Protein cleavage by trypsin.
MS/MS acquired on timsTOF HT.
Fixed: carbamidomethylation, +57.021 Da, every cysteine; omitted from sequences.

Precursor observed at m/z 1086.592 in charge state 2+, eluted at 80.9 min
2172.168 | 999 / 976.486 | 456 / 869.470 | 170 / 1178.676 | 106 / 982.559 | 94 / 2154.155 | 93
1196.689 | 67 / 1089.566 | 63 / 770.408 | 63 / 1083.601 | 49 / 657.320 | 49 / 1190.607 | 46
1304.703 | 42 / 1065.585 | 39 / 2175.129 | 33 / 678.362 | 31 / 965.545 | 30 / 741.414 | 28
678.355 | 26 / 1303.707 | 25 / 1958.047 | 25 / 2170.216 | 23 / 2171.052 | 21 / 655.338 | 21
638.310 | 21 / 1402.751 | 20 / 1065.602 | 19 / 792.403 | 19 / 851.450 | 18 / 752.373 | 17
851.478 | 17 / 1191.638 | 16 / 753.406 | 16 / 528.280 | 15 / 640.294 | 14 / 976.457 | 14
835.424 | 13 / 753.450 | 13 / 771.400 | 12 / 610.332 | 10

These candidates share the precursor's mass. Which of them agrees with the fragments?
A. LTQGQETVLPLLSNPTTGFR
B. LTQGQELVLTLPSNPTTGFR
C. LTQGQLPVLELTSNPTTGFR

B
How many b and y ions does each candidate match? 5 for A, 15 for B and 4 for C.

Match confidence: very high
Ions assigned:
678.355,y6
792.403,y7 +N
976.486,y9 +PS
1089.566,y10 +L
1190.607,y11 +T
1303.707,y12 +L
1402.751,y13 +V
1958.047,y18
528.280,b5
657.320,b6 +E
770.408,b7 +L
869.470,b8 +V
982.559,b9 +L
1083.601,b10 +T
1196.689,b11 +L
640.294,b6-NH3
851.450,b8-H2O
965.545,b9-NH3
1065.602,b10-H2O
1178.676,b11-H2O
2172.168,parent